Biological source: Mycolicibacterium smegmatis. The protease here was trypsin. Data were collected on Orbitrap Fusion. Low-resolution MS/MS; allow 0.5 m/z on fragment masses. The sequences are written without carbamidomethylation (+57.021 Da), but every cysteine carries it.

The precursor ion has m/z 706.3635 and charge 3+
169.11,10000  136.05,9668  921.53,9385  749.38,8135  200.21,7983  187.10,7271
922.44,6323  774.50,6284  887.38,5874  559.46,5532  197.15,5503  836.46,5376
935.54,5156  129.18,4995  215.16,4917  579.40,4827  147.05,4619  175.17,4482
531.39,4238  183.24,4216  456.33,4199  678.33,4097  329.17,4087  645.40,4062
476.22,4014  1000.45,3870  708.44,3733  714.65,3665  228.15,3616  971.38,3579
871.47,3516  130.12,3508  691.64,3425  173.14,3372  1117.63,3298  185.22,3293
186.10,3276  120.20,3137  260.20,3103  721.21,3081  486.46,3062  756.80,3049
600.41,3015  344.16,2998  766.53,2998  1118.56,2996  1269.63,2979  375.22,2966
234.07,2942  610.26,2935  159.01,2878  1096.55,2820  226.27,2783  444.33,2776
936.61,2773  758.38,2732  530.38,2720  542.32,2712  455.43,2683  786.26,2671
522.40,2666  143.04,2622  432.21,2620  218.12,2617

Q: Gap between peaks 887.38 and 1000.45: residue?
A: Observed 113.07, residue mass 113.08, matched to leucine or isoleucine (L/I).

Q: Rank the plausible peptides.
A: DKDGNDIELPVFGSVAEAIK
Confidence in the match: 0.99

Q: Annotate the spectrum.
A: 921.53 (y(9)) | 922.44 (y(9) M+1) | 774.50 (y(8)) | 887.38 (b(8)) | 559.46 (y(11)++) | 129.18 (y(1)-H2O) | 147.05 (y(1)) | 531.39 (y(5)) | 645.40 (b(6)) | 1000.45 (b(9)) | 1117.63 (y(11)) | 120.20 (immonium F) | 260.20 (y(2)) | 444.33 (b(8)++) | 758.38 (b(7)) | 530.38 (b(5))

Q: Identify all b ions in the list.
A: b5, b6, b7, b8 and b9.

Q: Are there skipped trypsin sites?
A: After K2; 1 in total.

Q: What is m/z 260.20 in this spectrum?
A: m/z 260.20 is due to y(2), that is, the last 2 residues (IK), charge 1+.

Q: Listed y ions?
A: y1, y2, y5, y8, y9 and y11.